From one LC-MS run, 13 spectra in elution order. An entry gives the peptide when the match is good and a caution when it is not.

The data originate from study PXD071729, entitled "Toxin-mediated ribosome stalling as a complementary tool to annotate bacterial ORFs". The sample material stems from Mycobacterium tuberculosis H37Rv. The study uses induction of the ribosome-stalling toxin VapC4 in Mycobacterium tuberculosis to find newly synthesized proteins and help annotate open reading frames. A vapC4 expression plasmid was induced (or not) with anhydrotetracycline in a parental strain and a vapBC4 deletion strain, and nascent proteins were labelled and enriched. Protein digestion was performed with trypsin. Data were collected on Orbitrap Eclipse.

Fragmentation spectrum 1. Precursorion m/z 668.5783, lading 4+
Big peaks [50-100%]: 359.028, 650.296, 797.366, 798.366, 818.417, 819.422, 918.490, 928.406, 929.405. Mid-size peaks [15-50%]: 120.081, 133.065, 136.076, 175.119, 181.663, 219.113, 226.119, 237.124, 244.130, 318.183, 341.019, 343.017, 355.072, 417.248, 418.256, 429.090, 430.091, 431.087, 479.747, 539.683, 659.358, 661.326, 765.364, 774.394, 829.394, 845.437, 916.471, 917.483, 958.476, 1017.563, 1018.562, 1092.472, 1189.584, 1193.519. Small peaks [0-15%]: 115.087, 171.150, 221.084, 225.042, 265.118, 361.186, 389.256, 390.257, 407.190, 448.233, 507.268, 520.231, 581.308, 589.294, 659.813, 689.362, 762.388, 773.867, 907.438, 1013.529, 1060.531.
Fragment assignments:
175.119 → y1+ +R
417.248 → y3+ +LE
661.326 → y5+ +DE
774.394 → y6+ +I
845.437 → y7+ +A
916.471 → y8+ +A
1013.529 → y9+ +P
507.268 → y9++
1189.584 → b12+
765.364 → b16++
829.394 → b17++ +Q
120.081 → imm F
Top hit: AGGHFEVVSPHAPAGDQPAAIDELER as its M+1 isotope - 0.90
Chemical formula: C116H176N34O39
Theoretical neutral mass: 2669.2834 Da
From protein: UvrABC system protein B (uvrB, P9WFC7)
Position in protein: 24-49
Measured neutral mass: 2670.284 Da (M+1 peak)

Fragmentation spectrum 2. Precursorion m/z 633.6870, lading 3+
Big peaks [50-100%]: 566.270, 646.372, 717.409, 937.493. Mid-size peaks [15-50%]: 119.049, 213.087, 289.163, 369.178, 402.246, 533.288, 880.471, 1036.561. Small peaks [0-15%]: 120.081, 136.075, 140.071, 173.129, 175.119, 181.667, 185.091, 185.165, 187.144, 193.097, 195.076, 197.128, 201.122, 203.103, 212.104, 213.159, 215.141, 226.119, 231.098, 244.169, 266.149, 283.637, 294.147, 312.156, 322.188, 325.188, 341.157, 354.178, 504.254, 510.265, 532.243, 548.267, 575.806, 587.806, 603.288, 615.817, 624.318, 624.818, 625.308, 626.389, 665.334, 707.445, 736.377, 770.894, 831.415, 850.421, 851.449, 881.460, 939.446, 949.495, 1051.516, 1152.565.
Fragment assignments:
341.157 → y3+ +QGH
566.270 → y5+ +PQ
283.637 → y5++
665.334 → y6+ +V
736.377 → y7+ +A
850.421 → y8+ +N
949.495 → y9+ +V
587.806 → y11++ +PQ
213.159 → b2+ +VL
707.445 → b7-H2O+
185.165 → a2+
Top hit: VLQTVALPQVNAVPQQGH - 0.90
Chemical formula: C84H139N25O25
Theoretical neutral mass: 1898.0374 Da
From protein: Chaperone MoxR1 (moxR1, Q79FN7)
Position in protein: 345-362
Measured neutral mass: 1898.039 Da
Peptide ends: one end was not made by the enzyme

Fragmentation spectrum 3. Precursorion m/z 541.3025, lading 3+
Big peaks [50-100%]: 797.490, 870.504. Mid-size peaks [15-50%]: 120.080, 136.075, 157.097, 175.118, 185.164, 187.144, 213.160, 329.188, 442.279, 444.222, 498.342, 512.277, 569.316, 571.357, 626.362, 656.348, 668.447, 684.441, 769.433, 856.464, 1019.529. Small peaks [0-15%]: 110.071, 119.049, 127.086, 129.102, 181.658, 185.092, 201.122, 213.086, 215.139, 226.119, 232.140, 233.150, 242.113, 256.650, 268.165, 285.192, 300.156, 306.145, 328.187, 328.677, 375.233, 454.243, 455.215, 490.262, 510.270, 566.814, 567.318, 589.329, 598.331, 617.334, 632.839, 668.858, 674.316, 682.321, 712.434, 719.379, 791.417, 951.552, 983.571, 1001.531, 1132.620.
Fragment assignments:
175.118 → y1+ +R
598.331 → y10++
268.165 → b3+ +VPA
589.329 → y10-H2O++
668.858 → y12-NH3++
Top hit: VPAGTPPITPEMVRR as its M+1 isotope - 0.30
Measured neutral mass: 1620.886 Da (M+1 peak)

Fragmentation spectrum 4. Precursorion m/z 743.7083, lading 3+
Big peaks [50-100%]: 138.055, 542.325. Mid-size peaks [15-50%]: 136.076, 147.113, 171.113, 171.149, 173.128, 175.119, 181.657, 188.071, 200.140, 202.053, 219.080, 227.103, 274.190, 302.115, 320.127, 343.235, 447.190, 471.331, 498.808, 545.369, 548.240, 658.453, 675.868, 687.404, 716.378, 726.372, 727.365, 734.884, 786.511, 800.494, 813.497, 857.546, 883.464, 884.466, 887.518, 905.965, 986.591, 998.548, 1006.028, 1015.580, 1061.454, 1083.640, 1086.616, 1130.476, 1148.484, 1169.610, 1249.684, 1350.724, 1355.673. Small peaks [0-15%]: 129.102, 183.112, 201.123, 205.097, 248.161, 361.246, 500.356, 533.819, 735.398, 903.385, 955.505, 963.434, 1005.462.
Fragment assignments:
147.113 → y1+ +K
343.235 → y3+ +PV
471.331 → y4+ +K
687.404 → y6+ +TD
800.494 → y7+ +L
887.518 → y8+ +S
1015.580 → y9+ +Q
1086.616 → y10+ +A
1249.684 → y11+ +Y
1350.724 → y12+ +T
675.868 → y12++
905.965 → y15++ +EW[Dioxidation]I
955.505 → y16++ +V
1006.028 → y17++ +T
219.080 → b2+ +AM[Oxidation]
320.127 → b3+ +T
548.240 → b5+ +VE
129.102 → y1-H2O+
998.548 → y9-NH3+
302.115 → b3-H2O+
447.190 → VEW[Dioxidation] internal
136.076 → imm Y
Top hit: AM[Oxidation]TVEW[Dioxidation]ITYAQSLTDKPVK - 0.90
Chemical formula: C99H157N23O33S
Theoretical neutral mass: 2228.1035 Da
From protein: 5-methyltetrahydropteroyltriglutamate--homocysteine methyltransferase (metE, P9WK07)
Position in protein: 537-555
Measured neutral mass: 2228.103 Da

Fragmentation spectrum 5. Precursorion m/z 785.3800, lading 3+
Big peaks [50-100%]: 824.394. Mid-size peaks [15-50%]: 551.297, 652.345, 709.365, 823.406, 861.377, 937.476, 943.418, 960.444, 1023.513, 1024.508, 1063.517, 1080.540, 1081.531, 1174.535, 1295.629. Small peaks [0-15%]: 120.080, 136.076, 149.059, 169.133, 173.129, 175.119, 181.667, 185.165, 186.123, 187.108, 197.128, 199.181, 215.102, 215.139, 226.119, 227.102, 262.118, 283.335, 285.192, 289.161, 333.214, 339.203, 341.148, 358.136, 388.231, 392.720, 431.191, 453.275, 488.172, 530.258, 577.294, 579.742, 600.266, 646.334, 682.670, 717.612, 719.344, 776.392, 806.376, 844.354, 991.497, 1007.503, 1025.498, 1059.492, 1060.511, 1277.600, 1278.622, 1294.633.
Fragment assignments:
175.119 → y1+ +R
289.161 → y2+ +N
388.231 → y3+ +V
551.297 → y4+ +Y
652.345 → y5+ +T
709.365 → y6+ +G
824.394 → y7+ +N[Deamidated]
937.476 → y8+ +L
1024.508 → y9+ +S
1081.531 → y10+ +G
1295.629 → y12+ +DV
600.266 → b5+
861.377 → b7+ +FN
960.444 → b8+ +V
1174.535 → b10+ +VD
806.376 → y7-H2O+
1063.517 → y10-H2O+
1277.600 → y12-H2O+
844.354 → b7-NH3+
943.418 → b8-NH3+
215.139 → a2+
187.108 → VD-CO internal
215.102 → VD internal
262.118 → FN internal
358.136 → ENN internal
120.080 → imm F
136.076 → imm Y
Top hit: LENNEFNVVDVGSLN[Deamidated]GTYVNR - 0.98
Chemical formula: C101H156N28O37
Theoretical neutral mass: 2353.1186 Da
From protein: Glycogen accumulation regulator GarA (garA, P9WJA9)
Position in protein: 103-123
Measured neutral mass: 2353.118 Da

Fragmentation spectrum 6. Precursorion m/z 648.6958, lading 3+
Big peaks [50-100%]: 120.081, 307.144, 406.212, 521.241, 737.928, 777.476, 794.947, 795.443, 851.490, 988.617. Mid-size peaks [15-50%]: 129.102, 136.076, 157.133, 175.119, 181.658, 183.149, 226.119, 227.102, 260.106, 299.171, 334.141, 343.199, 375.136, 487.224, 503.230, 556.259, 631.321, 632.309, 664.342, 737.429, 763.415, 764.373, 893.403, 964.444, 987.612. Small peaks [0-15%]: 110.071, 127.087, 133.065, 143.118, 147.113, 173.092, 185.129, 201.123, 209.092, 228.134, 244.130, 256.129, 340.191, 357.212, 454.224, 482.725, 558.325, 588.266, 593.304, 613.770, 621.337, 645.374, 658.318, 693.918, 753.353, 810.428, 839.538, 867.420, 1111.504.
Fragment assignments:
175.119 → y1+ +R
777.476 → y7+
987.612 → y9+ +PL
185.129 → b2+ +AI
299.171 → b3+ +N
810.428 → b8+
454.224 → b5-NH3+
157.133 → a2+
110.071 → imm H
Top hit: AINATPELM[Oxidation]PLPIALAHR - 0.80
Measured neutral mass: 1943.066 Da

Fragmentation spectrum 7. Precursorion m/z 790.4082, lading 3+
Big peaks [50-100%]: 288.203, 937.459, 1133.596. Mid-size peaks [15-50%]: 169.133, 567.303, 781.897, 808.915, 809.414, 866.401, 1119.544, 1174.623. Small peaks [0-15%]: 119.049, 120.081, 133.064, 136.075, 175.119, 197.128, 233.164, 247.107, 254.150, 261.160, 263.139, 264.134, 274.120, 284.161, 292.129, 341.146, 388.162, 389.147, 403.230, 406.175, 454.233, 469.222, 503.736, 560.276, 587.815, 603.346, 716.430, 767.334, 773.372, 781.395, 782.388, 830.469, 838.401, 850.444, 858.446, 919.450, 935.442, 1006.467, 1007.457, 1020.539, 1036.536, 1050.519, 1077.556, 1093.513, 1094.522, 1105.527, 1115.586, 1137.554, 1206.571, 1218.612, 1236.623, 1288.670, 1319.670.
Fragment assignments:
175.119 → y1+ +R
288.203 → y2+ +I
403.230 → y3+ +D
850.444 → y7+
1036.536 → y9+ +VS
1133.596 → y10+ +P
567.303 → y10++
767.334 → b7+
866.401 → b8+ +V
469.222 → b9++ +A
1050.519 → b10+ +L
1137.554 → b11+ +S
1236.623 → b12+ +V
1115.586 → y10-H2O+
1119.544 → b11-H2O+
560.276 → b11-H2O++
1218.612 → b12-H2O+
838.401 → a8+
169.133 → VP-CO internal
197.128 → VP internal
264.134 → TW[Trp->Kynurenin]-CO internal
274.120 → TW[Trp->Kynurenin]-H2O internal
284.161 → SVP internal
292.129 → TW[Trp->Kynurenin] internal
Top hit: LQTHGDDVALSVPVSGTW[Trp->Kynurenin]VDIR - 0.85
Chemical formula: C103H165N29O35
Theoretical neutral mass: 2368.2023 Da
From protein: Probable fatty acid synthase Fas (Fatty acid synthetase) (fas, P95029)
Position in protein: 982-1003
Measured neutral mass: 2368.203 Da

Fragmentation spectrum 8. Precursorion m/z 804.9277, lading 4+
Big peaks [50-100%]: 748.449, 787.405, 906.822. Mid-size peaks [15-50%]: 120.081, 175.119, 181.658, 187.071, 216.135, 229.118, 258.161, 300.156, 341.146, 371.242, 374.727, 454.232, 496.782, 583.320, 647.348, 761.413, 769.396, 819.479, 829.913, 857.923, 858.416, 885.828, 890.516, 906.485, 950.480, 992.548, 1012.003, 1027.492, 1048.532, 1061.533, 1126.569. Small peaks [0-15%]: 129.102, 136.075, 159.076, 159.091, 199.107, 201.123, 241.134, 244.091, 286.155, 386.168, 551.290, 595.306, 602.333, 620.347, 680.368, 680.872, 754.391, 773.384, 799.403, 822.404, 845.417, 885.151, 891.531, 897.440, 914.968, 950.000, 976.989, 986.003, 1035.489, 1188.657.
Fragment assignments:
175.119 → y1+ +R
748.449 → y7+
374.727 → y7++
819.479 → y8+ +A
890.516 → y9+ +A
1188.657 → y23++
906.485 → y26+++ +PPM[Oxidation]
976.989 → b19-NH3++
1027.492 → b20-NH3++
906.822 → y26+++ M+1
Top hit: AALDGAPPM[Oxidation]PPPRDPLEEVTAALAAPPGKPPR as its M+1 isotope - 0.60
Measured neutral mass: 3215.682 Da (M+1 peak)

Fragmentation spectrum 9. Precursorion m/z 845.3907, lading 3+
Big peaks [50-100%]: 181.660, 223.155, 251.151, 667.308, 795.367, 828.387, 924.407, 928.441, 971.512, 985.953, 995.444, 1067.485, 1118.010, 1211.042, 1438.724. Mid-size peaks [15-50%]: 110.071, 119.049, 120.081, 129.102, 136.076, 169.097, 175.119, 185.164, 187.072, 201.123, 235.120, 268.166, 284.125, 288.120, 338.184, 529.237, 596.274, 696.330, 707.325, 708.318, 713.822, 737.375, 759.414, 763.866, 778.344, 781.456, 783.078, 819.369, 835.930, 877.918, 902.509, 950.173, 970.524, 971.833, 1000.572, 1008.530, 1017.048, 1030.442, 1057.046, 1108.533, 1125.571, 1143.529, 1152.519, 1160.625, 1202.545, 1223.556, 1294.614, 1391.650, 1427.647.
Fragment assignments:
175.119 → y1+ +R
338.184 → y2+ +Y
596.274 → y4+ +EE
667.308 → y5+ +A
795.367 → y6+ +Q
924.407 → y7+ +E
995.444 → y8+ +A
1108.533 → y9+ +L
1223.556 → y10+ +D
1294.614 → y11+ +A
1391.650 → y12+ +P
696.330 → y12++
828.387 → y14++ +E[Cation:Na]I
877.918 → y15++ +V
928.441 → y16++ +T
985.953 → y17++ +D
1067.485 → y18++ +Y
1118.010 → y19++ +T
1211.042 → y21++ +GE
1030.442 → b9+
1143.529 → b10+ +I
778.344 → y6-NH3+
819.369 → y14-H2O++
1202.545 → y21-NH3++
169.097 → PA internal
187.072 → GE internal
201.123 → TV internal
284.125 → PAD internal
288.120 → GET internal
136.076 → imm Y
Top hit: LGETYDTVEIPADLAEQAEEYR and a sodium ion in place of a proton (+21.982 Da), position not fixed by the fragments - 0.90
From protein: Elongation factor G (fusA, P9WNM7)
Position in protein: 195-216
Measured neutral mass: 2533.150 Da

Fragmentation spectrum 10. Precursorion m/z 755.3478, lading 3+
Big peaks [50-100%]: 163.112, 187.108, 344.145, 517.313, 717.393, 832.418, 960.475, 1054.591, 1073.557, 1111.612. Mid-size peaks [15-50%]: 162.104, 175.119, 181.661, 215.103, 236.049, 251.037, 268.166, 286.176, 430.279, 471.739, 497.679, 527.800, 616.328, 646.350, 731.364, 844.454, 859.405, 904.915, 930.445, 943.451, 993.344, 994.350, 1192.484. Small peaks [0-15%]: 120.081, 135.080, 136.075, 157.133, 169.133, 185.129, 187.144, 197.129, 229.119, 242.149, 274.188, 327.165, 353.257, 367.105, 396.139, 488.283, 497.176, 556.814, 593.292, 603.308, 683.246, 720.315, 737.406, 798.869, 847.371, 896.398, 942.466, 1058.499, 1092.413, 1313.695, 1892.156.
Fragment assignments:
175.119 → y1+ +R
274.188 → y2+ +V
430.279 → y4+ +GV
517.313 → y5+ +S
646.350 → y6+ +E
717.393 → y7+ +A
832.418 → y8+ +D
960.475 → y9+ +Q
1073.557 → y10+ +L
720.315 → y13++ +D[Cation:Fe]VV
215.103 → b2+ +DV
344.145 → b3+ +E
993.344 → b9+
1092.413 → b10+ +V
942.466 → y9-H2O+
943.451 → y9-NH3+
471.739 → y9-H2O++
847.371 → y16-NH3++
187.108 → a2+
229.119 → VE internal
242.149 → LQ internal
994.350 → b9+ M+1
Top hit: DVELPDVGDVVLQDAESGVVR with an iron(III) ion in place of three protons (+52.911 Da); the site is not settled - 0.90
From protein: Uncharacterized protein Rv1480 (Rv1480, P9WLX5)
Position in protein: 234-254
Measured neutral mass: 2263.022 Da

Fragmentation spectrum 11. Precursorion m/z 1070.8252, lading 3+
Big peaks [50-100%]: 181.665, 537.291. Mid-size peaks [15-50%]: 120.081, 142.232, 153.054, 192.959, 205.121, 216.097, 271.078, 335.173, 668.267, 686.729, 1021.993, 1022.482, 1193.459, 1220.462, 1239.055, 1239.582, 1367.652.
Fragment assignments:
537.291 → y4+
1367.652 → y12+
1021.993 → y19++
1239.055 → y23++
216.097 → b3+ +TGG
120.081 → imm F
Top hit: TGGFVDGVGDFDPAFFGVGPSEALAM[Oxidation]DPQHR as its M+1 isotope - 0.60
Measured neutral mass: 3209.454 Da (M+1 peak)

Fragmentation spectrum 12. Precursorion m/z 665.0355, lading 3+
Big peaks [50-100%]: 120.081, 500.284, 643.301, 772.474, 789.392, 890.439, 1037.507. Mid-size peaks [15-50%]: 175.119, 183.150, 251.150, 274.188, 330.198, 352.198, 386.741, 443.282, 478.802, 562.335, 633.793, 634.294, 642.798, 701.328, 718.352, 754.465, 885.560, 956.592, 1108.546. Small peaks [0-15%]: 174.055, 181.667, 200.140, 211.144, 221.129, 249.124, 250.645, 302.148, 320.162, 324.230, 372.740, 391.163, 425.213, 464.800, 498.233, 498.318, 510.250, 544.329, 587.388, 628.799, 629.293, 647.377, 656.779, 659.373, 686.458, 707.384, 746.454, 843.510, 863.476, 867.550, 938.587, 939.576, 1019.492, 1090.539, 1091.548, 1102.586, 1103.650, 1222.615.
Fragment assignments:
175.119 → y1+ +R
274.188 → y2+ +V
500.284 → y4+ +PE
250.645 → y4++
718.352 → y5+ +W[Dioxidation]
789.392 → y6+ +A
890.439 → y7+ +T
1037.507 → y8+ +F
1108.546 → y9+ +A
251.150 → b2+ +LH
352.198 → b3+ +T
562.335 → b5+ +PL
330.198 → b6++ +P
772.474 → b7+ +L
386.741 → b7++
885.560 → b8+ +L
443.282 → b8++
956.592 → b9+ +A
478.802 → b9++
701.328 → y5-NH3+
1019.492 → y8-H2O+
510.250 → y8-H2O++
1090.539 → y9-H2O+
707.384 → y12-H2O++
544.329 → b5-H2O+
754.465 → b7-H2O+
867.550 → b8-H2O+
938.587 → b9-H2O+
183.150 → PL-CO internal
211.144 → PL internal
221.129 → FT-CO internal
249.124 → FT internal
302.148 → AFT-H2O internal
320.162 → AFT internal
324.230 → LPL internal
391.163 → TAW[Dioxidation] internal
120.081 → imm F
1091.548 → y9-H2O+ M+1
Top hit: LHTPLPLLAFTAW[Dioxidation]PEVR - 0.90
Chemical formula: C95H145N23O24
Theoretical neutral mass: 1992.0833 Da
From protein: Pyruvate kinase (pyk, P9WKE5)
Position in protein: 386-402
Measured neutral mass: 1992.085 Da

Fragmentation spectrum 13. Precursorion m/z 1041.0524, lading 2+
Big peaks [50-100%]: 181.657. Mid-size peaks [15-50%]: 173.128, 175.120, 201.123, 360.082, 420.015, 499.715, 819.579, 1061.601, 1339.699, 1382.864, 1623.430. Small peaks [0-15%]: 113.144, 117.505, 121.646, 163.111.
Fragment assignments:
175.120 → y1+ +R
1061.601 → y9+
1339.699 → y11+ +YD
201.123 → b2+ +SL
173.128 → a2+
Top hit: SLIQADIYDEFLELAAIR as its M+1 isotope - 0.60
Measured neutral mass: 2080.090 Da (M+1 peak)